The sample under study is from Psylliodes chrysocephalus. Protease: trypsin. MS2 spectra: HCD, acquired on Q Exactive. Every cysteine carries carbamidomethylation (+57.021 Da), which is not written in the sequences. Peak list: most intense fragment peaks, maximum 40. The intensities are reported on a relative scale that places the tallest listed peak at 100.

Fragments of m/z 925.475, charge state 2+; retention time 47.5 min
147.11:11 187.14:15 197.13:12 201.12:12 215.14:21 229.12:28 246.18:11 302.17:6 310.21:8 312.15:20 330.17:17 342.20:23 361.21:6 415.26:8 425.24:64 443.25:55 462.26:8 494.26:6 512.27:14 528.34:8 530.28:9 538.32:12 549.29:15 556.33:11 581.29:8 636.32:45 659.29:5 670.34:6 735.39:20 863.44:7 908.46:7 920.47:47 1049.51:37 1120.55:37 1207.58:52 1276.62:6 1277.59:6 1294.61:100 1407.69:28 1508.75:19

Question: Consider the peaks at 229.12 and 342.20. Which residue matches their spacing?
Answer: The gap comes to 113.08. The residue that fits is leucine or isoleucine (L/I), residue mass 113.08.

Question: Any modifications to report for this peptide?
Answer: Nope.

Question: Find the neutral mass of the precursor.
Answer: 1848.935 Da, where the mass equals 2 times (m/z − 1.00728).

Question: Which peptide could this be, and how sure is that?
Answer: IDITLSSAEGQVSSTDVK
Confidence in the match: confident, 99%

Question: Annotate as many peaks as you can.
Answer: y1 at 147.11, internal IT-CO at 187.14, internal IT-H2O at 197.13, a2 at 201.12, internal IT at 215.14, b2 at 229.12, y2 at 246.18, internal TLS at 302.17, internal DIT-H2O at 312.15, internal DIT at 330.17, b3 at 342.20, y3 at 361.21, a4 at 415.26, b4-H2O at 425.24, b4 at 443.25, y4 at 462.26, a5 at 528.34, b5-H2O at 538.32, y5 at 549.29, b5 at 556.33, y6 at 636.32, y7 at 735.39, y8 at 863.44, y9 at 920.47, y10 at 1049.51, y11 at 1120.55, y12 at 1207.58, y13-NH3 at 1277.59, y13 at 1294.61, y14 at 1407.69, y15 at 1508.75